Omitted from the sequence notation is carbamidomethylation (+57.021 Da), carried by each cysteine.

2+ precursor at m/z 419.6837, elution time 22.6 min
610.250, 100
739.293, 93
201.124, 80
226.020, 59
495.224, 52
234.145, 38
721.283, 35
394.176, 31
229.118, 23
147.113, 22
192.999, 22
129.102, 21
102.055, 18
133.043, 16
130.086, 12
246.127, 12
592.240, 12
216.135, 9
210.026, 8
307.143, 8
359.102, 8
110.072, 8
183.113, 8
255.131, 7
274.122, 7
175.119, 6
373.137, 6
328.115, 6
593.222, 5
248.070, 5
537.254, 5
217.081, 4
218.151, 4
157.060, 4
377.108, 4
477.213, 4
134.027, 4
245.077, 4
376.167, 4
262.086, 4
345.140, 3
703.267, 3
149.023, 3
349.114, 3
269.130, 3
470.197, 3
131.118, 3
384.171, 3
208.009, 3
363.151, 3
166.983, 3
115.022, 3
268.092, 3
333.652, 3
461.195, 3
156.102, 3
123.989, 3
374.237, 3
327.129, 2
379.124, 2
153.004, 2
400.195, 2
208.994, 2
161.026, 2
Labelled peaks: y1 +K (147.113), y2 +S (234.145), y3 +C (394.176), y4 +T (495.224), y5 +D (610.250), y6 +E (739.293), b2 +VE (229.118), y1-H2O (129.102), y1-NH3 (130.086), y2-H2O (216.135), y3-H2O (376.167), y4-H2O (477.213), y5-H2O (592.240), y5-NH3 (593.222), y6-H2O (721.283), a2 (201.124), internal-DT (217.081), internal-ED (245.077), internal-CS (248.070), internal-TC (262.086), immonium E (102.055), immonium C(cam) (133.043)
Match: VEDTCSK - high
Modifications: only the fixed ones | Elemental formula: C32H55N9O15S | Precursor mass error: -1.2 ppm | Explained intensity: 70% | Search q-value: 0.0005 | Measured neutral mass: 837.353 Da

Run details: Proteolysis was carried out with trypsin. Instrument = Q Exactive; fragmentation = HCD.